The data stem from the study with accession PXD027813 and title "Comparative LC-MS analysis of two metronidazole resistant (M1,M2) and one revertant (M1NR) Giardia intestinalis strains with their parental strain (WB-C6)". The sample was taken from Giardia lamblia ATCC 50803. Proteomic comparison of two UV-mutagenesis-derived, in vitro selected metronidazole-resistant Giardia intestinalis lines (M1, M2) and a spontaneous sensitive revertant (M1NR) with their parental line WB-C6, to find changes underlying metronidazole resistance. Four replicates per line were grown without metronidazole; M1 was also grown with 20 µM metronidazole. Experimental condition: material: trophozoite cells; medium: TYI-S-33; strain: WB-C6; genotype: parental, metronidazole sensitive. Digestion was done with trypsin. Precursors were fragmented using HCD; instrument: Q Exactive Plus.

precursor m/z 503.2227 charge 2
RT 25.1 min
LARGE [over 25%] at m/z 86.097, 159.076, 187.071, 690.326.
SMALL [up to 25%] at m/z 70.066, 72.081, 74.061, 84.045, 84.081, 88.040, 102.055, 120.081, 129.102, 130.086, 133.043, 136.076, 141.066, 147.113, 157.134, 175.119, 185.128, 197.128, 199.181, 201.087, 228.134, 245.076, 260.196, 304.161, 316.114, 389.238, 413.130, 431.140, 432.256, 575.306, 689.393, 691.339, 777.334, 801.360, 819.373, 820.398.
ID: DAEDADELK
Conf.: 0.99
Next best: n/a
Precursor mass error: +1.0 ppm
Matched intensity: 70%
Fragment matches: 84.045 is Imm-E-H2O, 84.081 is Imm-K-NH3, 86.097 is Imm-L/I, 88.040 is a1, 102.055 is Imm-E, 129.102 is y1-H2O, 130.086 is y1-NH3, 147.113 is y1, 159.076 is a2, 187.071 is b2, 201.087 is int AE, 245.076 is int ED, 260.196 is y2, 316.114 is b3, 389.238 is y3, 413.130 is b4-H2O, 431.140 is b4, 575.306 is y5, 690.326 is y6, 801.360 is y7-H2O, 819.373 is y7